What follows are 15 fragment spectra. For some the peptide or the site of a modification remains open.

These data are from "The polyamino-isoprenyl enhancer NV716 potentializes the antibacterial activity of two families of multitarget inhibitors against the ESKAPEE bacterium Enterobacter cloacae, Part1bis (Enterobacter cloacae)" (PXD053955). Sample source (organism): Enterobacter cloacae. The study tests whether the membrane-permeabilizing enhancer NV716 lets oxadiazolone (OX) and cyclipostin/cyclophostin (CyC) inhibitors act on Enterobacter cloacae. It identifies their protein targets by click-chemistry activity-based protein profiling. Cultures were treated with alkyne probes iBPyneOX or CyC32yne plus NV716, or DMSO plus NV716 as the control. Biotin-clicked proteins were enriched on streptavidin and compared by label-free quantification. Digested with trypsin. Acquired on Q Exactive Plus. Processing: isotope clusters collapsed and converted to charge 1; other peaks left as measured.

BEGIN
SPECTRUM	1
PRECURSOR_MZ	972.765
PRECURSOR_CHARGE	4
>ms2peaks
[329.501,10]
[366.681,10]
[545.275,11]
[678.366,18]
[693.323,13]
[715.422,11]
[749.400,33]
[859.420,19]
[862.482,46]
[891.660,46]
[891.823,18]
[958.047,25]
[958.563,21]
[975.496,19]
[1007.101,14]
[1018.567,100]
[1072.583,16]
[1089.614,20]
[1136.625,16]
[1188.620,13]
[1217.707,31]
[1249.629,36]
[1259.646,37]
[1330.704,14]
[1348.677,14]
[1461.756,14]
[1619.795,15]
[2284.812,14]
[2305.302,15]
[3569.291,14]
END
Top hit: VAALRDEYGVNAAESAQEVAQVADIVFGAVKPNIMIK selected as M+1
Est. probability: 0.60
Peak identities: 715.422 [y6] | 975.496 [b9] | 1007.101 [y19^2] | 1188.620 [b11] | 1217.707 [y11] | 1259.646 [b12] | 1330.704 [b13]

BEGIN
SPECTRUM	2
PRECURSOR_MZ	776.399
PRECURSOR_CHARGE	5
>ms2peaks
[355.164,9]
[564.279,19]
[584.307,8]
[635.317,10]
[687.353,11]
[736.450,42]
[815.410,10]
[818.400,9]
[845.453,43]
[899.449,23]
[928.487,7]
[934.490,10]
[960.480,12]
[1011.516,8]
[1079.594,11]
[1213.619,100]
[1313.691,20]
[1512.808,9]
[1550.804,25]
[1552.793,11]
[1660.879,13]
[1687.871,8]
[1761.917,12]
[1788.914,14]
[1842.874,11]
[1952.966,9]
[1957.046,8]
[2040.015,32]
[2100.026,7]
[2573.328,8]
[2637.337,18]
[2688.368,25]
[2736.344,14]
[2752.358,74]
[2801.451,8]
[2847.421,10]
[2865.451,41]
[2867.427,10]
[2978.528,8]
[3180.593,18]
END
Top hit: LLNDAGISDILDSDLNNHSTISLTM(+15.99)KDDIPTIHIR selected as M+1
Est. probability: 0.90
Calculated monoisotopic mass: 3875.9575 Da
Intensity explained: 40%
Peak identities: 584.307 [b6] | 736.450 [y6] | 899.449 [b9] | 1079.594 [y9] | 1957.046 [y17] | 2573.328 [y23-CH4SO] | 2637.337 [y23] | 2688.368 [y24-CH4SO] | 2752.358 [y24] | 2801.451 [y25-CH4SO] | 2847.421 [y25-H2O] | 2865.451 [y25] | 2978.528 [y26] | 3180.593 [y28]

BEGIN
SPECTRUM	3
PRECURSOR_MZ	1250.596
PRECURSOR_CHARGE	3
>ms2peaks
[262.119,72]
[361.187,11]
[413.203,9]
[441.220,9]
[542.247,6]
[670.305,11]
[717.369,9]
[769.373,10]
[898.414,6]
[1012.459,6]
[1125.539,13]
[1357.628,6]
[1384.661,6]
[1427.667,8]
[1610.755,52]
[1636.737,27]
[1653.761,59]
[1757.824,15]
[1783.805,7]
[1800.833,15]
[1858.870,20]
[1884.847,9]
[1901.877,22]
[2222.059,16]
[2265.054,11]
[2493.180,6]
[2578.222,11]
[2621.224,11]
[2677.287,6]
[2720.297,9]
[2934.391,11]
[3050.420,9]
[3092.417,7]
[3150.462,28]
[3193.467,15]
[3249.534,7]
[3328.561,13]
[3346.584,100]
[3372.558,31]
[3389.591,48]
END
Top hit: none found

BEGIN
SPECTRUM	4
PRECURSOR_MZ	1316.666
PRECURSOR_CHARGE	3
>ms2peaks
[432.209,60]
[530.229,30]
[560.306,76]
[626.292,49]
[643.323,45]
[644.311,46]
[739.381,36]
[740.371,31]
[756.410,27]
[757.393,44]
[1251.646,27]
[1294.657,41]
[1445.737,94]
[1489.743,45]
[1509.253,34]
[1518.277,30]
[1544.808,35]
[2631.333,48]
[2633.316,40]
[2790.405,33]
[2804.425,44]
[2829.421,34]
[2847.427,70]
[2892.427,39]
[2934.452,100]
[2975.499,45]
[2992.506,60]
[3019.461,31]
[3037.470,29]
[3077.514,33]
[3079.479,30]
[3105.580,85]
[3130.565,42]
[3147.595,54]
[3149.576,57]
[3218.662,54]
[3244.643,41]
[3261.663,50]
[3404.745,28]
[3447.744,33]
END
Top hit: unidentified

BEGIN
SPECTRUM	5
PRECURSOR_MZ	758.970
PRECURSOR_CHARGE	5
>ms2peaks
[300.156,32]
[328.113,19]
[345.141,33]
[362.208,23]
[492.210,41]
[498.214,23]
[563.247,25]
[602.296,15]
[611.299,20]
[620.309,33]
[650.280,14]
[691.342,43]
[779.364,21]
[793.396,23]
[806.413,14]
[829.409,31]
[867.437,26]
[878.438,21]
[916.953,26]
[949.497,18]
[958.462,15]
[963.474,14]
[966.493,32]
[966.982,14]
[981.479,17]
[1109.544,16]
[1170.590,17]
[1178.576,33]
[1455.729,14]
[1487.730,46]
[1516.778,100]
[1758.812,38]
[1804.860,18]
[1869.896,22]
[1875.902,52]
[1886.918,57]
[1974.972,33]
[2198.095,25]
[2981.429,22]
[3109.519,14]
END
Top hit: TLFSQSDVISLHC(+57.02)PLTPENYHLLNQSAFD(+57.02)QMK
Est. probability: 0.15
Close rivals: TLFSQSDVISLHC(+57.02)PLTPENYHLLNQSAFDQM(+57.02)K (prob. 0.15)
Peak identities (best match): 362.208 [b3] | 563.247 [y9^2] | 611.299 [y10-NH3^2] | 779.364 [b7] | 793.396 [b14^2] | 878.438 [b8] | 3109.519 [y26-H2O]

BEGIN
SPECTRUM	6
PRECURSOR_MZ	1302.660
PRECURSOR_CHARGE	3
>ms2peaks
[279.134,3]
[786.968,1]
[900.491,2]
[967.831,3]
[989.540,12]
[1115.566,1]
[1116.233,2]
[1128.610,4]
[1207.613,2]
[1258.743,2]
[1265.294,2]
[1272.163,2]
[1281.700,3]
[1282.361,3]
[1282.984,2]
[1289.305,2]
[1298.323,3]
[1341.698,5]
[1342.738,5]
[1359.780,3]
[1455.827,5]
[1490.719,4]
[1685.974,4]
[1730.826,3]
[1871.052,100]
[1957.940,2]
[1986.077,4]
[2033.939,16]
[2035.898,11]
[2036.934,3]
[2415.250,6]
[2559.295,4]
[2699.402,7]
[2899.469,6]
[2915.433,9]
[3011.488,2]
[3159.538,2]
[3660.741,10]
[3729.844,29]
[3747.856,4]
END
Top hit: LITTGGDAFEAEREQWNDANNVLTLRPGVVIGYER selected as M+2
Est. probability: 0.45
Close rivals: LITTGGDAFEAEREQWNDANNVLTIRPGVVIGYER selected as M+2 (prob. 0.45)
Peak identities (best match): 989.540 [y9] | 1128.610 [y10-NH3] | 1207.613 [y21^2] | 1258.743 [y11] | 1272.163 [y22^2] | 1341.698 [y23-NH3^2] | 1342.738 [y12-NH3] | 1359.780 [y12] | 1455.827 [y13-NH3] | 1490.719 [b14] | 1685.974 [y15] | 1871.052 [y17] | 1986.077 [y18] | 2033.939 [b18] | 2699.402 [y23] | 2899.469 [y25] | 2915.433 [b26] | 3011.488 [y26-NH3] | 3660.741 [y33-NH3] | 3729.844 [b34]

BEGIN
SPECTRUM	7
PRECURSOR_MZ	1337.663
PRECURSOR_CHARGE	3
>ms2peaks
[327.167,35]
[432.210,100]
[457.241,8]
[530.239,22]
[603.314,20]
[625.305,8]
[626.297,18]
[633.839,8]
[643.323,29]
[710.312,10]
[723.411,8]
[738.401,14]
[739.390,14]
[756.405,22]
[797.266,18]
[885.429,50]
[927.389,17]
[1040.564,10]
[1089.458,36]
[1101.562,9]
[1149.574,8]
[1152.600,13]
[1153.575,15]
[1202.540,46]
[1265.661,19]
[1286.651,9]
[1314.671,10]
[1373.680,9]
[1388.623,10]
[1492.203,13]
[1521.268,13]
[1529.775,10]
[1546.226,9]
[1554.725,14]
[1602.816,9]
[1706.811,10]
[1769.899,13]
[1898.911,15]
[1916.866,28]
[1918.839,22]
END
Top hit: ALAHFMDVPVAIAPTIASTDAPC(+57.02)SALSVIYTDSGEFDR selected as M+2
Est. probability: 0.60
Peak identities: 327.167 [b6-H2O^2] | 710.312 [y6] | 885.429 [b8] | 1089.458 [y9] | 1152.600 [b11] | 1202.540 [y10] | 1265.661 [b12] | 1388.623 [y12] | 1554.725 [y14-H2O] | 1916.866 [y17]

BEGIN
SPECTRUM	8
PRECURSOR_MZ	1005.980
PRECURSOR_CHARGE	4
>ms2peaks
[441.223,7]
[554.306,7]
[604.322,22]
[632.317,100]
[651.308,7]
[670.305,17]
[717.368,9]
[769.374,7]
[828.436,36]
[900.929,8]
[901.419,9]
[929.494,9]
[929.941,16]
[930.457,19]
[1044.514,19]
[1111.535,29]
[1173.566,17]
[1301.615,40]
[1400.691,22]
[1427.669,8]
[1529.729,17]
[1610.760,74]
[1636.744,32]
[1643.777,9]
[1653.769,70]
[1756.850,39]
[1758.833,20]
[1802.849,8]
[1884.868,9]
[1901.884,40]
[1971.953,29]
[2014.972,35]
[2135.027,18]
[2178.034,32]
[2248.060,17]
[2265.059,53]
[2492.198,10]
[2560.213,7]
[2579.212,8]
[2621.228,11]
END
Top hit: DRFNVPVTDEQVENLSYITFPEGSEEHK(+43.01)YLHER
Est. probability: 0.80
Peak identities: 441.223 [y3] | 554.306 [y4] | 604.322 [a5] | 632.317 [b5] | 651.308 [b11^2] | 670.305 [internal PVTDEQ] | 717.368 [y5] | 828.436 [b7] | 900.929 [y14^2] | 929.494 [b8] | 1044.514 [b9] | 1173.566 [b10] | 1301.615 [b11] | 1400.691 [b12] | 1427.669 [y11] | 1529.729 [b13] | 1636.744 [y13-NH3] | 1643.777 [b14] | 1653.769 [y13] | 1756.850 [b15] | 1884.868 [y15-NH3] | 1901.884 [y15] | 2014.972 [y16] | 2178.034 [y17] | 2248.060 [y18-NH3] | 2265.059 [y18] | 2492.198 [y20] | 2621.228 [y21]

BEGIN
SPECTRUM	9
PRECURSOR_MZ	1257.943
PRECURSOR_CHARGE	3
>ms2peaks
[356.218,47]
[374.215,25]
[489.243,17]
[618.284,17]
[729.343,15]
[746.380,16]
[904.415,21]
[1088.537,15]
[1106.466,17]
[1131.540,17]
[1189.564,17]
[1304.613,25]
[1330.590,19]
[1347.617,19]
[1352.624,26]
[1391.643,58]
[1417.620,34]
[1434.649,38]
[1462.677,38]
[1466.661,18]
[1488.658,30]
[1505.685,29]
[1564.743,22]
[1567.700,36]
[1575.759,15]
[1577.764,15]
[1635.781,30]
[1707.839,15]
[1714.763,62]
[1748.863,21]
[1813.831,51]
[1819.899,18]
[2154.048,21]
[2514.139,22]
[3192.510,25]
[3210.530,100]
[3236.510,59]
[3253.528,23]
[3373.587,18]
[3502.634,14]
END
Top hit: not identified

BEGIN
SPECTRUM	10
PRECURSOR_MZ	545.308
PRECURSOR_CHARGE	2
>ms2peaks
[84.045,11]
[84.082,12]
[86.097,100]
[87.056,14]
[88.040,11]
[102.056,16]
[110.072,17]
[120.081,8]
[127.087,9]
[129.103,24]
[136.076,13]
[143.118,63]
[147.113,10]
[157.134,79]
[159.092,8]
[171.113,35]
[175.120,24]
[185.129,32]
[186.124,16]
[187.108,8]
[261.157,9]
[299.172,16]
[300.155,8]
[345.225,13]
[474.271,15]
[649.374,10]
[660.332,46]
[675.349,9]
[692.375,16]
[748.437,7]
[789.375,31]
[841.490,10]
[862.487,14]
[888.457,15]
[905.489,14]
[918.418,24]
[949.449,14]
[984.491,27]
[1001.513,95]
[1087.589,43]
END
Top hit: ALNVM(+15.99)LK(+43.01)NK
Est. probability: 0.90
Calculated monoisotopic mass: 1088.6012 Da
Intensity explained: 38%
Peak identities: 84.082 [Imm-K-NH3] | 86.097 [Imm-L/I] | 87.056 [Imm-N] | 129.103 [y1-H2O] | 147.113 [y1] | 157.134 [a2] | 185.129 [b2] | 261.157 [y2] | 299.172 [b3] | 675.349 [y5-NH3] | 692.375 [y5] | 841.490 [y7-CH4SO] | 888.457 [y7-NH3] | 905.489 [y7]

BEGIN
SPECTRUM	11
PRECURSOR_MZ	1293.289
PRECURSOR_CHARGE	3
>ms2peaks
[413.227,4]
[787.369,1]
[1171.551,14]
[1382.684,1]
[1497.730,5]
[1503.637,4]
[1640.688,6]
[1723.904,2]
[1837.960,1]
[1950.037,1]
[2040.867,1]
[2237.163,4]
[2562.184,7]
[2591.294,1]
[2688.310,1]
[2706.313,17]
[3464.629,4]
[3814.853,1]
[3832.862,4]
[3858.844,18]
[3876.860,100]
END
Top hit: RLPELMELVGEDDILILTADHGC(+57.02)DPTWTGTDHTR selected as M+1
Est. probability: 0.90
Calculated monoisotopic mass: 3875.8458 Da
Intensity explained: 84%
Peak identities: 413.227 [y3] | 787.369 [y7] | 1171.551 [y10] | 1382.684 [b12] | 1497.730 [b13] | 1503.637 [y13] | 1640.688 [y14] | 1723.904 [b15] | 1950.037 [b17] | 2040.867 [y18] | 2237.163 [b20] | 2591.294 [b23] | 2688.310 [b24-H2O] | 2706.313 [b24] | 3464.629 [b31] | 3876.860 [p]

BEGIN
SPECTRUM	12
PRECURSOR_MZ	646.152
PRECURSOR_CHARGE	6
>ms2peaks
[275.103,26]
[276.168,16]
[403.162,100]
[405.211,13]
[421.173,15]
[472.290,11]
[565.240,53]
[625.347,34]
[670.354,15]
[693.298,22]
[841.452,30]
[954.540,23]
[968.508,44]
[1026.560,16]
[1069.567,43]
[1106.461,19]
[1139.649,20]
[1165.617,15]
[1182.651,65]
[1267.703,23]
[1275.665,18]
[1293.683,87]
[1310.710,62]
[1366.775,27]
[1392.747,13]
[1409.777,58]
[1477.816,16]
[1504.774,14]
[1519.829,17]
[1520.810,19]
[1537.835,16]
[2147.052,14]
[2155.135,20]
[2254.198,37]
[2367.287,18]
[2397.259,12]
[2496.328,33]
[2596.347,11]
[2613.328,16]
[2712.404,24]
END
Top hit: AYVGVDPVKEPIPVRPTAHYTMGGIETD(+57.02)QQC(+57.02)ETR
Est. probability: 0.10
Close rivals: AYVGVD(+57.02)PVKEPIPVRPTAHYTMGGIETDQQC(+57.02)ETR (prob. 0.10); AYVGVDPVKEPIPVRPTAHYTM(+57.02)GGIETDQQC(+57.02)ETR (prob. 0.10)
Peak identities (best match): 276.168 [y2] | 405.211 [y3] | 565.240 [y4] | 693.298 [y5]

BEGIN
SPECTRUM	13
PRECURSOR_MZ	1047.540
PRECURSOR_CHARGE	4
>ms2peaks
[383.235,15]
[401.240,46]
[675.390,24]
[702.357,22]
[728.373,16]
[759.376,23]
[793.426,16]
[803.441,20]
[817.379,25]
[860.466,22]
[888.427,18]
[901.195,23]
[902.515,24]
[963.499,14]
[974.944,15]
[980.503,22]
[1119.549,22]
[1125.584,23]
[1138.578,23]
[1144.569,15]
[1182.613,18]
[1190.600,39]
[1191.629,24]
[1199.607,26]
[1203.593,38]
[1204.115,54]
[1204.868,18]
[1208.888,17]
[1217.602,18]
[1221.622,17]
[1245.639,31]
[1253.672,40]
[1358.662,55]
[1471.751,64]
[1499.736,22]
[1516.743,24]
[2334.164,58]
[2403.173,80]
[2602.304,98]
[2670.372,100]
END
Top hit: ALEM(+15.99)AGIDKDQIGLIVVATTSATHAFPSAAC(+57.02)QVQNMLGIK selected as M+1
Est. probability: 0.45
Close rivals: AIEM(+15.99)AGIDKDQIGLIVVATTSATHAFPSAAC(+57.02)QVQNMLGIK selected as M+1 (prob. 0.45)
Peak identities (best match): 675.390 [y6] | 702.357 [b7] | 803.441 [y7] | 817.379 [b8] | 902.515 [y8] | 1190.600 [y10] | 1358.662 [b13] | 1471.751 [b14] | 1499.736 [y14-NH3] | 1516.743 [y14] | 2602.304 [y25] | 2670.372 [b26]

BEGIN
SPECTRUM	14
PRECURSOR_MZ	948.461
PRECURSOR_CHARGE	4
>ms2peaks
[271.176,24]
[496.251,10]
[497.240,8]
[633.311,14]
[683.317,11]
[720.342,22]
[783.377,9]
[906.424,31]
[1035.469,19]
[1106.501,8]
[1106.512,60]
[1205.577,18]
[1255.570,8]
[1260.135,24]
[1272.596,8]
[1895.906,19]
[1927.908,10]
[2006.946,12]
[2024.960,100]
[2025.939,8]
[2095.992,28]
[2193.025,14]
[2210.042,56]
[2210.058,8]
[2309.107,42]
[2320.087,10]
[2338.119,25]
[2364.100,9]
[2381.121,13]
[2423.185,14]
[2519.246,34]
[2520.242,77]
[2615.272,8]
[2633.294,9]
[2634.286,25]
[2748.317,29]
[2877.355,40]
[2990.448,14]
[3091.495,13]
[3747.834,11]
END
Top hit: VK(+43.01)GGEWTLEDNPLVNAPHTQNELVAEWSHGYTR
Est. probability: 0.90
Calculated monoisotopic mass: 3789.8135 Da
Intensity explained: 82%
Peak identities: 271.176 [b2] | 496.251 [y4] | 497.240 [b5-NH3] | 633.311 [y5] | 683.317 [b6-NH3] | 720.342 [y6] | 783.377 [b7-H2O] | 906.424 [y7] | 1035.469 [y8] | 1106.501 [y9] | 1205.577 [y10] | 1255.570 [b11-NH3] | 1260.135 [y22^2] | 1272.596 [b11] | 1895.906 [p^2] | 1927.908 [y16] | 2006.946 [y17-H2O] | 2024.960 [y17] | 2095.992 [y18] | 2193.025 [y19-NH3] | 2210.042 [y19] | 2309.107 [y20] | 2519.246 [y22] | 2520.242 [y22 M+1] | 2615.272 [y23-H2O] | 2633.294 [y23] | 2634.286 [y23 M+1] | 2748.317 [y24] | 2877.355 [y25] | 2990.448 [y26] | 3091.495 [y27]

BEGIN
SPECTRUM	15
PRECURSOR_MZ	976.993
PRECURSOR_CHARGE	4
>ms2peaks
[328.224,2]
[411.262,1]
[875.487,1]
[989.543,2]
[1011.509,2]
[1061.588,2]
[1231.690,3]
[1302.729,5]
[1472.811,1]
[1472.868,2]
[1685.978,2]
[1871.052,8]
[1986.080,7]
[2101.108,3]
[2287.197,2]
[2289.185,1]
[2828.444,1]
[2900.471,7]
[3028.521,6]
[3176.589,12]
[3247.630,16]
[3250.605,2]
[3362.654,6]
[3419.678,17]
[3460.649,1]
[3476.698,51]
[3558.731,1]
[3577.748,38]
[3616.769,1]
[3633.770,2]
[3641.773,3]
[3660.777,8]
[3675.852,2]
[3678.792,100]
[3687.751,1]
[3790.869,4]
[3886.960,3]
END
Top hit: LITTGGDAFEAEREQWN(+0.98)DANNVLTLRPGVVIGYER
Est. probability: 0.40
Close rivals: LITTGGDAFEAEREQWN(+0.98)DANNVLTIRPGVVIGYER (prob. 0.40)
Peak identities (best match): 328.224 [b3] | 411.262 [b4-H2O] | 989.543 [y9] | 1472.868 [y13] | 1685.978 [y15] | 1871.052 [y17] | 1986.080 [y18] | 2101.108 [y19] | 2287.197 [y20] | 2900.471 [y25] | 3176.589 [y27] | 3247.630 [y28] | 3250.605 [b30-H2O] | 3362.654 [y29] | 3419.678 [y30] | 3476.698 [y31] | 3577.748 [y32] | 3660.777 [y33-H2O] | 3678.792 [y33]